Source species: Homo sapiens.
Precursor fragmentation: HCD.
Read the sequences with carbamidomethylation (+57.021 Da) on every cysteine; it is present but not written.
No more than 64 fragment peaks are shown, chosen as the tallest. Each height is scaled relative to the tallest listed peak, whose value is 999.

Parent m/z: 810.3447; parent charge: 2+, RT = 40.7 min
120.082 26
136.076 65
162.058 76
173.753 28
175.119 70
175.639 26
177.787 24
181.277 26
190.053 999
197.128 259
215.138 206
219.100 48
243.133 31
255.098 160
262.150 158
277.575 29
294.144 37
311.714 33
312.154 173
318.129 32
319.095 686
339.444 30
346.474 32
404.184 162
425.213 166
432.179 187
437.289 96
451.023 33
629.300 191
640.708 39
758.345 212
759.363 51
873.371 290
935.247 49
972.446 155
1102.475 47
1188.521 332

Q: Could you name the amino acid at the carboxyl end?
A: It is arginine (R).

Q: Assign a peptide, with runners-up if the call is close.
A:
- (+42.01)-M(+15.99)EISEVDEGFYSR | confident, 99%

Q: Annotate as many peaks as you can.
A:
| m/z | ion |
|---|---|
| 190.053 | b1 |
| 319.095 | b2 |
| 1188.521 | y10 |
| 873.371 | y7 |
| 758.345 | y6 |
| 215.138 | internal-EI-CO |
| 629.300 | y5 |
| 432.179 | b3 |
| 425.213 | y3 |
| 404.184 | a3 |
| 255.098 | b2-CH4SO |
| 262.150 | y2 |
| 972.446 | y8 |
| 162.058 | a1 |
| 175.119 | y1 |
| 136.076 | imm. Y |
| 243.133 | internal-EI |
| 120.082 | imm. F |

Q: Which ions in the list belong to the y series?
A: y1, y2, y3, y5, y6, y7, y8 and y10.

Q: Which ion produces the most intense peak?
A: mz=190.053; ion=b1; description=the first residue (M), charge 1+